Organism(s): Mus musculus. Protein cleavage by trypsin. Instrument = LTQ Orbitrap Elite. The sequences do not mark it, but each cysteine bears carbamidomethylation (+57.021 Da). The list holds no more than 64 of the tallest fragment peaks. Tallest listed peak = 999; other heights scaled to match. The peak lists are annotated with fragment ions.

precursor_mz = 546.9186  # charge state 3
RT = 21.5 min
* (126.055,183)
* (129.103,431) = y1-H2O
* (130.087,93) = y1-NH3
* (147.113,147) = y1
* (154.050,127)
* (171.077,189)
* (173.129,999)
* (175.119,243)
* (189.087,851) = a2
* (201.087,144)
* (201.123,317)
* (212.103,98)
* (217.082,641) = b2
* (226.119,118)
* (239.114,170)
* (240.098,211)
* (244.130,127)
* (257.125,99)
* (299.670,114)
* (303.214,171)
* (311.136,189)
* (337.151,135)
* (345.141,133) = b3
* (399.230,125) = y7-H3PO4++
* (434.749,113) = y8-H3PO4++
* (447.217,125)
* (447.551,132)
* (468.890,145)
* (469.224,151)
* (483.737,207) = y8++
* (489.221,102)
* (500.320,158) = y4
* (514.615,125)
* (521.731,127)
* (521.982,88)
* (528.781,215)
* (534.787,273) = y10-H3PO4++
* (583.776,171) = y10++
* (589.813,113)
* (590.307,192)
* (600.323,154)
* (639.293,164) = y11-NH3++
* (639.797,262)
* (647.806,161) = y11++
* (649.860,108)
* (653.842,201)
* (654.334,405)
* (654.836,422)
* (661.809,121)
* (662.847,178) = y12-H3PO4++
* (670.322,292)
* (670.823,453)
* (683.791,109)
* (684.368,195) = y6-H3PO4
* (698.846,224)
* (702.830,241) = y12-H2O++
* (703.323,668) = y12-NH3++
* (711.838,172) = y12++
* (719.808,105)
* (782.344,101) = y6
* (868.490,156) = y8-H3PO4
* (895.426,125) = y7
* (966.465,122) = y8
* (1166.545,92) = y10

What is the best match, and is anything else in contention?
SEQQAEALDS(ph)PQKK (confidence 99%)

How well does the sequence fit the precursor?
The expected m/z is 546.9172, making the error +2.5 ppm.

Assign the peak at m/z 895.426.
You are looking at y7 at m/z 895.426, which corresponds to the last 7 residues (LDSPQKK), charge 1+.